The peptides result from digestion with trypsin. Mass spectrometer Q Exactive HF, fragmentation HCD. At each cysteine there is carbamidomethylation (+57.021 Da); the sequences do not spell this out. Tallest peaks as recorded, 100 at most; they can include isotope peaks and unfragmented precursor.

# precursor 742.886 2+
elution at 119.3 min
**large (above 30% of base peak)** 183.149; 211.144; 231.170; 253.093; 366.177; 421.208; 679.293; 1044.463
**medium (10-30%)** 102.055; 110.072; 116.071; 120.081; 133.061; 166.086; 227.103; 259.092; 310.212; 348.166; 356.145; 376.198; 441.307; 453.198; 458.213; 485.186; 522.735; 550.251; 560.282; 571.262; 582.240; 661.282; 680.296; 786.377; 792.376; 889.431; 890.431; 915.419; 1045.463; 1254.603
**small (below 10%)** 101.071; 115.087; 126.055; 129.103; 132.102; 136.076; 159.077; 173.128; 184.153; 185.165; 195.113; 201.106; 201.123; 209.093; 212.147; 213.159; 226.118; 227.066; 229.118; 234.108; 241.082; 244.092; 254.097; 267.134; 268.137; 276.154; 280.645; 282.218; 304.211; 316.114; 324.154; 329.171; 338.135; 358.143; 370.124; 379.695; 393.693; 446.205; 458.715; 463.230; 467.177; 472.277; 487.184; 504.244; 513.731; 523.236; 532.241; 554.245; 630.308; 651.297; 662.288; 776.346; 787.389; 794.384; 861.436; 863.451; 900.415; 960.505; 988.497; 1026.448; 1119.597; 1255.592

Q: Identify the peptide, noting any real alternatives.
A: DHLPPPEEEPLVL [0.99]

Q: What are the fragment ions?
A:
immonium E 102.055
immonium H 110.072
y1 132.102
y2-H2O 213.159
y2 231.170
b2 253.093
b2 M+1 254.097
internal-PLV 310.212
internal-PPE 324.154
b6^2+ 329.171
internal-PEE-H2O 338.135
b3-H2O 348.166
internal-PEE 356.145
b3 366.177
b7^2+ 393.693
internal-PPPE 421.208
y4 441.307
internal-PPEE 453.198
b8^2+ 458.213
b8^2+ M+1 458.715
b4 463.230
internal-PEEE 485.186
b9-H2O^2+ 513.731
b9^2+ 522.735
b9^2+ M+1 523.236
internal-PPPEE 550.251
b5 560.282
b10^2+ 571.262
internal-PPEEE 582.240
internal-PPPEEE 679.293
internal-PPPEEE M+1 680.296
b7 786.377
b8 915.419
b9-H2O 1026.448
b9 1044.463
b9 M+1 1045.463
y10 1119.597
b11 1254.603

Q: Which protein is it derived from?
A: NADH-cytochrome b5 reductase 3 (CYB5R3, P00387), residues 260 to 272.

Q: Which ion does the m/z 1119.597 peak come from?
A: At m/z 1119.597: y10, corresponding to the last 10 residues (PPPEEEPLVL), charge 1+.

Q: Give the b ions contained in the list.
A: b2, b3, b4, b5, b6, b7, b8, b9, b10 and b11.

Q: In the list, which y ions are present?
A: y1, y2, y4 and y10.